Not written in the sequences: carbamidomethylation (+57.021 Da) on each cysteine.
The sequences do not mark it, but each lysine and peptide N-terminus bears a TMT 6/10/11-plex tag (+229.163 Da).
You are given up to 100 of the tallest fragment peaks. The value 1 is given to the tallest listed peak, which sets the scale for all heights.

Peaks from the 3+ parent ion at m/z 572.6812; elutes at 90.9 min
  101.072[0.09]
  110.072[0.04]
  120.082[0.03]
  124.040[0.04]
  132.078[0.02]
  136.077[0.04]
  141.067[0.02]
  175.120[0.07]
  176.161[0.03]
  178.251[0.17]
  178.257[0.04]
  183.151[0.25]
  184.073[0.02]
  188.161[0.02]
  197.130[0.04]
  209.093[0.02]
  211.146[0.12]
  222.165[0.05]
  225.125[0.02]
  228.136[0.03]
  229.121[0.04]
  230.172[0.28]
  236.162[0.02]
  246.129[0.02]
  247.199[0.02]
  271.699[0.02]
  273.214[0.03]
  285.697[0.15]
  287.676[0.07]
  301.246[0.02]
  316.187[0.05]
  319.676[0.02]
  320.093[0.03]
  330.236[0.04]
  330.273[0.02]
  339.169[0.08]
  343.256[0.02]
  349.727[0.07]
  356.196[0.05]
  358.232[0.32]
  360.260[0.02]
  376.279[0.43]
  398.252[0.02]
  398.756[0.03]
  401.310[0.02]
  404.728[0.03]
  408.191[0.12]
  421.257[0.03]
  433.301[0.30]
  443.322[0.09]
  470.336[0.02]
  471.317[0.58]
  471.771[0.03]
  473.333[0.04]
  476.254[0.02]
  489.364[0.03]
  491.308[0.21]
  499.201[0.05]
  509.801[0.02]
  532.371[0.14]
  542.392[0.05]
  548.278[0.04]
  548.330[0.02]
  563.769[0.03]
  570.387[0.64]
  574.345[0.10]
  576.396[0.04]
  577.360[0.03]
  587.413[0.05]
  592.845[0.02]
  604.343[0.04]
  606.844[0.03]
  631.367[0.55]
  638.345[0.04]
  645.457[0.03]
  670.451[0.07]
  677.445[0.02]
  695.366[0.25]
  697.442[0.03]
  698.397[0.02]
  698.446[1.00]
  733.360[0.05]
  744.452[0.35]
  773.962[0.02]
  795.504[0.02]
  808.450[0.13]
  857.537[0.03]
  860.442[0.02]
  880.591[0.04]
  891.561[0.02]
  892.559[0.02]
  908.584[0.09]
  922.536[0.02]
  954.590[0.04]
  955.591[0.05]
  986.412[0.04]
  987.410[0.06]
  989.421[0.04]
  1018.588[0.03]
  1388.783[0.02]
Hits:
#1 QIVQPLLGM[Oxidation]DK [99%]
Formula: C71[13C]8H136N16[15N]2O21S | Calculated monoisotopic mass: 1715.0057 Da | Precursor error: +9.3 ppm | Matched intensity: 68% | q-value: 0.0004 | Protein: Flagellar biosynthesis protein FlhA (flhA, B8FTQ1) | Protein positions: 573-583 | Stretches of unproven order: none
Ion assignments: b(4)+ 698.446, b(3)+ 570.387, b(2)+ 471.317, y(4)-CH4SO+ 631.367, y(1)+ 376.279, y(5)-CH4SO+ 744.452, b(1)+ 358.232, intact tag 230.172, internal PL-CO 183.151, y(4)+ 695.366, y(2)+ 491.308, y(5)+ 808.450, internal PL 211.146, y(3)-CH4SO+ 574.345, imm. Q 101.072, b(6)+ 908.584, a(2)+ 443.322, a(4)+ 670.451, y(3)-CH4SO++ 287.676, a(3)+ 542.392, y(3)+ 638.345, y(7)-CH4SO+ 954.590, a(1)+ 330.236, a(6)+ 880.591, y(7)+ 1018.588, y(6)-CH4SO+ 857.537, y(5)++ 404.728, internal VQ 228.136, internal GM[Oxidation]D 320.093, y(3)++ 319.676, b(6)-NH3+ 891.561, b(5)+ 795.504, y(7)++ 509.801

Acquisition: The biological material was derived from Desulfitobacterium hafniense DCB-2. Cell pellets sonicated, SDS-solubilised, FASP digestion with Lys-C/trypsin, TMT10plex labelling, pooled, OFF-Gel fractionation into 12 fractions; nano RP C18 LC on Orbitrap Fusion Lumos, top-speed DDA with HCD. Peptides were generated by digestion with trypsin. The mass spectrometer used was Orbitrap Fusion Lumos, with HCD as the fragmentation method.